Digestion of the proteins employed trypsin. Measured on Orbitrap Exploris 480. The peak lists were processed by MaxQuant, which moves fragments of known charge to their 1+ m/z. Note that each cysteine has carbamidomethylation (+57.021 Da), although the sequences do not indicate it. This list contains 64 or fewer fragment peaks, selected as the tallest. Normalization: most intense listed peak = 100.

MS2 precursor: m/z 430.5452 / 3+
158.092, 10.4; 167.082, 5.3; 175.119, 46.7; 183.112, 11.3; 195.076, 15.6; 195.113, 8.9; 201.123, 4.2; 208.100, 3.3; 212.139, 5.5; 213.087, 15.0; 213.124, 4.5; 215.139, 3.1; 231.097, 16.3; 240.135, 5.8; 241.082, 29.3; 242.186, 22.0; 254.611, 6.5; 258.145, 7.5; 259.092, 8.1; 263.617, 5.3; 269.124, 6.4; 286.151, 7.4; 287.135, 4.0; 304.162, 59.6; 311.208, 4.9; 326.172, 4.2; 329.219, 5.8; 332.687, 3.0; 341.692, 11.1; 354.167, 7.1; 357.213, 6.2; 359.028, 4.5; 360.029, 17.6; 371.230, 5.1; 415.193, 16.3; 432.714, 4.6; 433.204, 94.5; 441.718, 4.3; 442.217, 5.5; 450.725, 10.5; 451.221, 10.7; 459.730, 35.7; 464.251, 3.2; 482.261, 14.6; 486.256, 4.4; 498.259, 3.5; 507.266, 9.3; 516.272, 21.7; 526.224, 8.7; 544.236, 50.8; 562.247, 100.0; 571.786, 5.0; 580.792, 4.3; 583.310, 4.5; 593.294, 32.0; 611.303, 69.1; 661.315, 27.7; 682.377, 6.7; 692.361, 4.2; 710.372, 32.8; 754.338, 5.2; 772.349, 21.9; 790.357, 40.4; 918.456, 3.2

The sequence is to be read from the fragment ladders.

Precursor (3+) at m/z 430.5452: neutral mass 1288.614 Da.

Reading from the C-terminal end, the y series starts at water plus a proton (19.018):
y1 175.119: +156.101 = R
y2 304.162: +129.043 = E
y3 433.204: +129.042 = E
y4 562.247: +129.043 = E
y5 661.315: +99.068 = V
y6 790.357: +129.042 = E
y7 918.456: +128.099 = K
Subtract the last y ion from the whole peptide (MH+): 371.17 = a gap (residues unknown)

Sequence with mass gaps: <gap 371.17>KEVEEER.

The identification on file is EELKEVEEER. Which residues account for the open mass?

- EEL: calculated 371.169, observed 371.17
Its calculated mass is 1288.615 Da, and the precursor gives 1288.614.

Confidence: 99%
Peaks accounted for:
| m/z | ion |
|---|---|
| 158.092 | y1-NH3 |
| 175.119 | y1 |
| 208.100 | y3-H2O++ |
| 231.097 | a2 |
| 240.135 | int(KE-H2O) |
| 241.082 | b2-H2O |
| 242.186 | int(LK) |
| 258.145 | int(KE) |
| 259.092 | b2 |
| 286.151 | y2-H2O |
| 287.135 | y2-NH3 |
| 304.162 | y2 |
| 354.167 | b3-H2O |
| 357.213 | int(KEV) |
| 371.230 | int(ELK) |
| 415.193 | y3-H2O |
| 433.204 | y3 |
| 450.725 | y7-H2O++ |
| 451.221 | y7-NH3++ |
| 459.730 | y7++ |
| 482.261 | b4-H2O |
| 486.256 | int(KEVE) |
| 507.266 | y8-H2O++ |
| 516.272 | y8++ |
| 544.236 | y4-H2O |
| 562.247 | y4 |
| 571.786 | y9-H2O++ |
| 580.792 | y9++ |
| 611.303 | b5-H2O |
| 661.315 | y5 |
| 710.372 | b6-H2O |
| 772.349 | y6-H2O |
| 790.357 | y6 |
| 918.456 | y7 |